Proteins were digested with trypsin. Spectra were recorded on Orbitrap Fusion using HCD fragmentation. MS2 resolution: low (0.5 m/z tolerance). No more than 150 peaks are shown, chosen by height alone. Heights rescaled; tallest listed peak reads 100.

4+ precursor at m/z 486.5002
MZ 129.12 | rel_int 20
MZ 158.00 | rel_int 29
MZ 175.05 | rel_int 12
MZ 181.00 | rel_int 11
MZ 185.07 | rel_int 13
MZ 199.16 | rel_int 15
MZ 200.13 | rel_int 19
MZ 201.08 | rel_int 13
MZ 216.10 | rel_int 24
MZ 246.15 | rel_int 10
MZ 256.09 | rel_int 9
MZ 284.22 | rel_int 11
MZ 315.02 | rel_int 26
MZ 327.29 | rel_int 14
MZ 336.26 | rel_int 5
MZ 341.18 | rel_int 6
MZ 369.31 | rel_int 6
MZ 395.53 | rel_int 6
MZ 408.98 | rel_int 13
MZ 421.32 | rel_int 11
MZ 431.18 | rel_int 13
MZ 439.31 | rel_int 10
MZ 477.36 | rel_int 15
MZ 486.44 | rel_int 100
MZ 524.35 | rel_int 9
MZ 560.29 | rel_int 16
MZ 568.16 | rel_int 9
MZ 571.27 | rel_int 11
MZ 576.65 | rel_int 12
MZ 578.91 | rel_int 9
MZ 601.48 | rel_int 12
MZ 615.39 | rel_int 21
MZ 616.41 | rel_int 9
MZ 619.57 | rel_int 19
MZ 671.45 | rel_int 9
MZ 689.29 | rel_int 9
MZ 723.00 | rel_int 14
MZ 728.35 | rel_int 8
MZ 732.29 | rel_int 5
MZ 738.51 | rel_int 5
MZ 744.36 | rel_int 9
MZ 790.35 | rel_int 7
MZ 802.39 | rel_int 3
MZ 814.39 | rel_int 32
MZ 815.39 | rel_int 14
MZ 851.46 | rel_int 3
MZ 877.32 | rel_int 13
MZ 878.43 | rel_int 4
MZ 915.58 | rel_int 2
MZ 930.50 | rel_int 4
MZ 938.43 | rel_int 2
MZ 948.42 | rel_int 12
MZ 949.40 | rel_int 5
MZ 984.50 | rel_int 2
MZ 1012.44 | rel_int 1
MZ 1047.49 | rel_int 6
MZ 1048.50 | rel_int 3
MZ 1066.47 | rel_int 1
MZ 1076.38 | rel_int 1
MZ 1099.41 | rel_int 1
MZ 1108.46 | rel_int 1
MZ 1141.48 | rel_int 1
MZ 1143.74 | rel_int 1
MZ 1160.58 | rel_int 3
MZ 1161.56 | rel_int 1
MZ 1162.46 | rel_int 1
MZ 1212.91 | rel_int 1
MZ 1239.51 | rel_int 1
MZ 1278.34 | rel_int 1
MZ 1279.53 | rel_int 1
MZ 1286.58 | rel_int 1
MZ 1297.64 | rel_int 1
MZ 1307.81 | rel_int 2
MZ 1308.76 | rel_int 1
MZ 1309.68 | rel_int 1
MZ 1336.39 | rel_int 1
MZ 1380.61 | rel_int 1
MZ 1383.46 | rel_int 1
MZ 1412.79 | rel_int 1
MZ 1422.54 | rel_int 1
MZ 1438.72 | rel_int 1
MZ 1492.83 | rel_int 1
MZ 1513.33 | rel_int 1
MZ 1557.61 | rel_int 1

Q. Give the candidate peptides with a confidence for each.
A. SQPWHFIVASTEEGKAR (prob. 99%)

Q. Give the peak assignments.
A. 175.05 = y1; 246.15 = y2; 431.18 = y4; 560.29 = y5; 689.29 = y6; 790.35 = y7; 395.53 = y7^2+; 877.32 = y8; 439.31 = y8^2+; 948.42 = y9; 1047.49 = y10; 524.35 = y10^2+; 1160.58 = y11; 1307.81 = y12; 723.00 = y13^2+; 576.65 = y15^3+; 619.57 = y16^3+; 1066.47 = b9; 158.00 = y1-NH3; 568.16 = b10-H2O^2+; 216.10 = b2 or y4^2+; 949.40 = y9 isotope; 1161.56 = y11 isotope; 1308.76 = y12 isotope

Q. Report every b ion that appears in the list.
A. b9.